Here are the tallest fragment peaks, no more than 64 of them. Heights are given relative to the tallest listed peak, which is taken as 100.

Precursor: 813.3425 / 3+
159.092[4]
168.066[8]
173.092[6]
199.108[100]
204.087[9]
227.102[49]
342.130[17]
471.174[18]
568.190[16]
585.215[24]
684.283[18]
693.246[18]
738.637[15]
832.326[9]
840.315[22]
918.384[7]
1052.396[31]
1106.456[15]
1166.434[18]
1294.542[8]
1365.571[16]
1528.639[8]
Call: PEPEDENVYAKNPDFHGYDSD (confidence 90%)
Modifications: none
Mass error: +3.1 ppm
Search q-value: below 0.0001
Order not shown by the fragments: P1-E2, P3-V8, P13-D14, H16-D21
Fragment matches:
- 693.246: y6
- 840.315: y7
- 1052.396: y9
- 1166.434: y10
- 1294.542: y11
- 1365.571: y12
- 1528.639: y13
- 1106.456: y19²⁺
- 227.102: b2
- 199.108: a2
- 342.130: internal-PED
- 471.174: internal-EPED
- 585.215: internal-PEDEN
- 684.283: internal-PEDENV

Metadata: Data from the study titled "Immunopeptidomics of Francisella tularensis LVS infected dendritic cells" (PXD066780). MHC-II (I-Ab) complexes were immunoprecipitated with Y-3P antibody, acid-eluted and cleaned by SCX and C18 solid-phase extraction. Bacterial pellets were lysed in SDC and digested with Lys-C/trypsin. Nano-LC C18 reversed phase with positive-mode HCD DDA on a Q Exactive. Was there a digestion step? No, the peptides were measured without protease treatment. MS instrument: Q Exactive.